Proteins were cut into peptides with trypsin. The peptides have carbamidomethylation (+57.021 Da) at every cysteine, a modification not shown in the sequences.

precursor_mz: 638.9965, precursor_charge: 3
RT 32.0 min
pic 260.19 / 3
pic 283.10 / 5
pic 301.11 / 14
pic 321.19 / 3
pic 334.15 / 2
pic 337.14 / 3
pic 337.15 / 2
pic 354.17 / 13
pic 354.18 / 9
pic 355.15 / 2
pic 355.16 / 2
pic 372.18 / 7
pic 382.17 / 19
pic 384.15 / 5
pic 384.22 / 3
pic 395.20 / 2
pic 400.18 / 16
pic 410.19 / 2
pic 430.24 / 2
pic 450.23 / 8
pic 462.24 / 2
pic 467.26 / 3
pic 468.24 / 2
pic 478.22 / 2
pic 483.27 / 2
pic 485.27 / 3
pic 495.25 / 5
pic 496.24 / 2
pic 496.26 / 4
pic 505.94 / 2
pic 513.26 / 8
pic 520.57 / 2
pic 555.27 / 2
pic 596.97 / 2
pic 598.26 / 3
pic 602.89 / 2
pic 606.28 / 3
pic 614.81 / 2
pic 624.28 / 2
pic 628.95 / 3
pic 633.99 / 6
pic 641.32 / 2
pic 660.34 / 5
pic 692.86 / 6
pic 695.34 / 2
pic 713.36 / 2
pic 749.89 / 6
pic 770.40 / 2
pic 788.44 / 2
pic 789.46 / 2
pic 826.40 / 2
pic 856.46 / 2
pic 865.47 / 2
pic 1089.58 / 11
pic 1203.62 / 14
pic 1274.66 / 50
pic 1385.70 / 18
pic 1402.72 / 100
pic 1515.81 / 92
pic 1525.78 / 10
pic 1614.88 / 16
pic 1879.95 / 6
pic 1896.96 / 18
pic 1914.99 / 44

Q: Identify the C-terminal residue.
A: Lysine, symbol K.

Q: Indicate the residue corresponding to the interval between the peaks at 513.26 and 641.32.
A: The residue mass of glutamine (Q) is 128.06, which matches the gap of 128.06.

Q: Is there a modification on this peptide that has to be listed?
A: Nope.

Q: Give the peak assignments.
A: 260.19 is y2 +IK, 660.34 is y6, 788.44 is y7 +K, 1089.58 is y10 +PGF, 1203.62 is y11 +N, 1274.66 is y12 +A, 1402.72 is y13 +Q, 1515.81 is y14 +I, 1614.88 is y15 +V, 301.11 is b3 +EGN, 400.18 is b4 +V, 513.26 is b5 +I, 641.32 is b6 +Q, 826.40 is b8 +AN, 1385.70 is y13-17, 692.86 is y13-18^2, 749.89 is y14-17^2, 283.10 is b3-18, 382.17 is b4-18, 495.25 is b5-18, 496.24 is b5-17, 624.28 is b6-17, 372.18 is a4, 485.27 is a5, 384.22 is int(GNVI), 430.24 is int(PGFK)

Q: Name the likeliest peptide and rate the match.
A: EGNVIQANPGFKPSSEIK (near certain, 99%)

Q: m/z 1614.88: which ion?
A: m/z 1614.88 = y15; the last 15 residues (VIQANPGFKPSSEIK), charge 1+.

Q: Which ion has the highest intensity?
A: The ion y13 gives the peak at m/z 1402.72; it corresponds to the last 13 residues (QANPGFKPSSEIK), charge 1+.

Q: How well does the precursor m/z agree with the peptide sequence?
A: We calculate m/z 639.0022, so the error is -8.9 ppm.

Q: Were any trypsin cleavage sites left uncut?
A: No missed cleavages.